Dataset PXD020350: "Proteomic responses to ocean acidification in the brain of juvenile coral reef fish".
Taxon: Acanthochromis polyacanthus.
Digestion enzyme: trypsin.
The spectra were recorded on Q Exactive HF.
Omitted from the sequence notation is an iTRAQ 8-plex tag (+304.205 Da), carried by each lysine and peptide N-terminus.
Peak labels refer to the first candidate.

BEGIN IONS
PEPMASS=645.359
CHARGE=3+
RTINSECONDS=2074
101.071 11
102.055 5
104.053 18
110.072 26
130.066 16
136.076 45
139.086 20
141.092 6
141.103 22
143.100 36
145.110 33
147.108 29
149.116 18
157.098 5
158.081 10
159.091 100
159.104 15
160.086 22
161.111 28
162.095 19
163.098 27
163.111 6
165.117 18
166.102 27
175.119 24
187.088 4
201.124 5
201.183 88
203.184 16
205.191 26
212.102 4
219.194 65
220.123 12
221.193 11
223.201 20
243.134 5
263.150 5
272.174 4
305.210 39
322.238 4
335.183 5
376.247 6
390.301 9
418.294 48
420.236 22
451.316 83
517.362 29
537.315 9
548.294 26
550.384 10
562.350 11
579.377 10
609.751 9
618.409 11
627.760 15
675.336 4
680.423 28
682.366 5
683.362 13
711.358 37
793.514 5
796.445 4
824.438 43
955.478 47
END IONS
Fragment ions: 451.316 (y1 +K), 579.377 (y2 +Q), 680.423 (y3 +T), 793.514 (y4 +L), 420.236 (b1 +D), 548.294 (b2 +Q), 711.358 (b3 +Y), 824.438 (b4 +L), 955.478 (b5 +M), 562.350 (y2-NH3), 683.362 (a3), 796.445 (a4), 101.071 (imm(Q)), 104.053 (imm(M)), 136.076 (imm(Y)), 159.091 (imm(W)), 305.210 (whole tag)
Call: DQYLMWLTQK - firm, 99%
Share of listed intensity explained: 39%; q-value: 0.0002; Measured neutral mass: 1933.055 Da; Residues whose order the peaks leave open: none